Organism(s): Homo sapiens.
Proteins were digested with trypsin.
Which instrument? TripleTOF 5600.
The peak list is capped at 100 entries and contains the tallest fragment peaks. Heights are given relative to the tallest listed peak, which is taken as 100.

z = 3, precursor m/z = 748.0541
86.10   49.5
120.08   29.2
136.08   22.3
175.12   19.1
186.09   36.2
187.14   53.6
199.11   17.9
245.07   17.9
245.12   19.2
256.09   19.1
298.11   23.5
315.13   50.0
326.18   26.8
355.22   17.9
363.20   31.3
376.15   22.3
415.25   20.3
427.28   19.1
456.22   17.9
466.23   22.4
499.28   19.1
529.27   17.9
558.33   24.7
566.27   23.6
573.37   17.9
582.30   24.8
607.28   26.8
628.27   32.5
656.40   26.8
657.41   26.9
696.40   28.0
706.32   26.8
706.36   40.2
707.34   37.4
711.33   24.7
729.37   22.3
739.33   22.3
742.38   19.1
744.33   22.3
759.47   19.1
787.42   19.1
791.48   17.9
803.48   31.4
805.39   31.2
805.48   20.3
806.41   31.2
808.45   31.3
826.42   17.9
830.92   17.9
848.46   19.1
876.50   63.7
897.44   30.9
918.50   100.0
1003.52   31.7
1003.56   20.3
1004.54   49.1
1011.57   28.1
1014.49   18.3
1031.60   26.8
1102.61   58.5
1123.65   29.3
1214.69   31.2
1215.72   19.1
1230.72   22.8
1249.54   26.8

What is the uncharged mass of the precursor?
2241.140 Da, which is the difference m/z − 1.00728 multiplied by 3.

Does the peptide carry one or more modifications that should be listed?
No.

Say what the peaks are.
y_8+ (918.50), y_10+ (1102.61), b_3+ (315.13), imm(L/I) (86.10), b_2+ (186.09), y_3+ (363.20), y_7+ (805.39), y_5+ (607.28), y_9+ (1031.60), b_6+ (582.30), b_3-NH3+ (298.11), b_7+ (729.37), y_2-NH3+ (245.12), precursor-NH3+++ (742.38), y_1+ (175.12), y_7-H2O+ (787.42), b_8+ (826.42)

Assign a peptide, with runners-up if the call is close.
{"NAEPGLFPWQALIVVEDTSR": 0.99}

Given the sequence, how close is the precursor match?
With a calculated m/z of 748.0549, the error comes to -1.1 ppm.